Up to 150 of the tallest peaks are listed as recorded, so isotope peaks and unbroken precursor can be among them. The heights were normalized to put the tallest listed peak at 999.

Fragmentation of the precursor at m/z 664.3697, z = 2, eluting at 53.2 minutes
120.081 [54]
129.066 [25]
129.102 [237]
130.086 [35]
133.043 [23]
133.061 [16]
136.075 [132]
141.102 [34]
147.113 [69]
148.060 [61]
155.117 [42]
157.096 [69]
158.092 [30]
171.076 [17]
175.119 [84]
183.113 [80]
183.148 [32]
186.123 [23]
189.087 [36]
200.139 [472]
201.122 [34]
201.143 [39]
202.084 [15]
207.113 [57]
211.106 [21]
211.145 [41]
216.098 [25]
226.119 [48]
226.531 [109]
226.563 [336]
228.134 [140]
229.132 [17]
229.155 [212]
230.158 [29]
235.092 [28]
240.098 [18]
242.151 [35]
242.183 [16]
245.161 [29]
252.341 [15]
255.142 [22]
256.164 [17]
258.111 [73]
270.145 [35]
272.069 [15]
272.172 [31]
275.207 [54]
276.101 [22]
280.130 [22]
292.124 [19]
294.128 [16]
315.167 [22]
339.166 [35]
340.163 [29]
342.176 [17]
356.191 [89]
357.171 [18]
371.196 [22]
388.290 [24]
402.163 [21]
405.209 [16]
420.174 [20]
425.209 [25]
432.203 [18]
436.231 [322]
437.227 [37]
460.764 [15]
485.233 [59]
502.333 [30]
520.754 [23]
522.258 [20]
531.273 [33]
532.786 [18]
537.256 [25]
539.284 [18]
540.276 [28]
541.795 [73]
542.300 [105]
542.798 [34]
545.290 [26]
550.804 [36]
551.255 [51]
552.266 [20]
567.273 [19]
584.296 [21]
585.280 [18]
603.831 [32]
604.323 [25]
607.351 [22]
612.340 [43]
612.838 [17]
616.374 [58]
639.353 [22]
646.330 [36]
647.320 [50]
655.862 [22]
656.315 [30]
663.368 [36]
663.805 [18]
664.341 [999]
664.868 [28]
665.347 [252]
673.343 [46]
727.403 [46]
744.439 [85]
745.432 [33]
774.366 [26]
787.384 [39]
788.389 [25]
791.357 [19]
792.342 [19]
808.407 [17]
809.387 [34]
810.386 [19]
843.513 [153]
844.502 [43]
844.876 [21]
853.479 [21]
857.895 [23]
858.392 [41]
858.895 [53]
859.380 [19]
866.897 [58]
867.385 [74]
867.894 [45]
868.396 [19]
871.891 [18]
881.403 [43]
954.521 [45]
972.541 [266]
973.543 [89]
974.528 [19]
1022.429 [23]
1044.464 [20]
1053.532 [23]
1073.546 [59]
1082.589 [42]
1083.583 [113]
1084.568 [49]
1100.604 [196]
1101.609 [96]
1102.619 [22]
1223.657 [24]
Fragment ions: a2 (200.14); y8 (972.54); y1-H2O (129.10); y9 (1100.60); y7 (843.51); b2 (228.13); y9-NH3 (1083.58); y9-NH3++ (542.30); y9 isotope (1101.61); y8 isotope (973.54); b3 (356.19); y6 (744.44); y9-H2O++ (541.80); y1 (147.11); b4 (485.23); y5 (616.37); y2 (275.21); y6-NH3 (727.40); y8-H2O (954.52); y9-H2O (1082.59); a2 isotope (201.14); y9++ (550.80); b3-NH3 (339.17); y1-NH3 (130.09); b7-NH3 (809.39); y9-NH3++ isotope (542.80); y4 (502.33); y3 (388.29); b9 (1053.53); prec-NH3++ (655.86); y9 2nd isotope (1102.62); y10++ (607.35); b2-NH3 (211.11); b5 (584.30); b5-NH3 (567.27); b7-NH3 isotope (810.39); int(VQN) (342.18)
Peptide: NLQEVQNNLKK
Certainty: confident
Alternatives: none in contention
Formula: C56H98N18O19; Theoretical neutral mass: 1326.7256 Da; Bond coverage: 10 of 10; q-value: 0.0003; Source protein: ABC transporter substrate-binding protein (CBS1_09695, A0ABX5QTY2); Protein positions: 420-430; Species: Fervidobacterium changbaicum; Neutral mass: 1326.725 Da; Specificity: one end was not made by the enzyme

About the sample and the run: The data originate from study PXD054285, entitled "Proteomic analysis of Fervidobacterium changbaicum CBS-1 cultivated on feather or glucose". The sample originates from Fervidobacterium changbaicum. Recorded for this sample: strain: CBS-1; genome: CP026721. Proteolysis: trypsin. Note that the instrument was Orbitrap Exploris 480.